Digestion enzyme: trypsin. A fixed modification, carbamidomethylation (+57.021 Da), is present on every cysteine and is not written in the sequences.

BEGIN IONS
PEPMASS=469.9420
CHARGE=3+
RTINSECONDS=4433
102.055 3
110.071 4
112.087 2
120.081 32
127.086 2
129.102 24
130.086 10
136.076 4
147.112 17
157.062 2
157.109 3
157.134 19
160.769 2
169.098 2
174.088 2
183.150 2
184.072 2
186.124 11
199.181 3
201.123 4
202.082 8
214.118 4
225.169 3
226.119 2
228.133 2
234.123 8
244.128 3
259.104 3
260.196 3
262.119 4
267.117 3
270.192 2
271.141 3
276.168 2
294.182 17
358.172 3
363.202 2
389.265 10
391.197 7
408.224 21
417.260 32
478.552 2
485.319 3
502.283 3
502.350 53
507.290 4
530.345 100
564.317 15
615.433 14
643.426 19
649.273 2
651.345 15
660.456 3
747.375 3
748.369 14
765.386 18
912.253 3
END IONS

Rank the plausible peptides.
{"RIFLINSGVNFK": 0.99}

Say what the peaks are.
  112.087 imm R-NH3
  120.081 imm F
  127.086 b2-NH3^2
  129.102 y1-H2O
  130.086 y1-NH3
  147.112 y1
  174.088 int NS-CO
  184.072 int NS-H2O
  186.124 int VN-CO
  202.082 int NS
  214.118 int VN
  226.119 int SGV-H2O
  228.133 int IN
  234.123 int NF-CO
  244.128 int SGV
  259.104 int NSG
  262.119 int NF
  270.192 b2
  271.141 int GVN
  276.168 y2-H2O
  294.182 y2
  358.172 int NSGV
  389.265 a3
  391.197 y3-NH3
  408.224 y3
  417.260 b3
  502.350 a4
  507.290 y4
  530.345 b4
  564.317 y5
  615.433 a5
  643.426 b5
  651.345 y6
  747.375 y7-H2O
  748.369 y7-NH3
  765.386 y7